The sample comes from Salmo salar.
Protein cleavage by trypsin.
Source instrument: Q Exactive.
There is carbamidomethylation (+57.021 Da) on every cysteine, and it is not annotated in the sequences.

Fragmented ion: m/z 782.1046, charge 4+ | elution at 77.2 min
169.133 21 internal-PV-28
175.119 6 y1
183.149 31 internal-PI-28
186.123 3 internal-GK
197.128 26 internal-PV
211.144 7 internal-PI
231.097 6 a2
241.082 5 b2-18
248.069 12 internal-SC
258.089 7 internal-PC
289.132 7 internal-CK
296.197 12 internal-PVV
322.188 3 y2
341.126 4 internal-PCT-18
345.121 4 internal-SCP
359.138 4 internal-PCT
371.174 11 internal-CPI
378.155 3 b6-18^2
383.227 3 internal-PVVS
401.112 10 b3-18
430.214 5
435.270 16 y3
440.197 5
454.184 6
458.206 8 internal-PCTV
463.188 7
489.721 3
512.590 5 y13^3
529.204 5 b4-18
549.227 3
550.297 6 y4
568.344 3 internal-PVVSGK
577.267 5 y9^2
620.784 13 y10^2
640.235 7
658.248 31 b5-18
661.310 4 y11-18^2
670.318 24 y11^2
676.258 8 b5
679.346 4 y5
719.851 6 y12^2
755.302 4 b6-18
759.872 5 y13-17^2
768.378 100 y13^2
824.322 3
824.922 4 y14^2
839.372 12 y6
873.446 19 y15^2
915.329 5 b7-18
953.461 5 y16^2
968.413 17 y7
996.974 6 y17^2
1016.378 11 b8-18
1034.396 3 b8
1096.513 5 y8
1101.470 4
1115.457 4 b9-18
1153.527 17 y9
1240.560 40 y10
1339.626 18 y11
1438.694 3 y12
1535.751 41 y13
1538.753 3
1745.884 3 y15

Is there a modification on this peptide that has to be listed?
No modifications to list.

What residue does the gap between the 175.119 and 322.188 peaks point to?
The gap amounts to 147.069; the matching residue is phenylalanine (F) at residue mass 147.068.

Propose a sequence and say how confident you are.
EECKEPCTVSCPIPVVSGKECEDIFR
Reliability: very high, 99%

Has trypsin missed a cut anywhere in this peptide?
2 missed, following K4 and K19.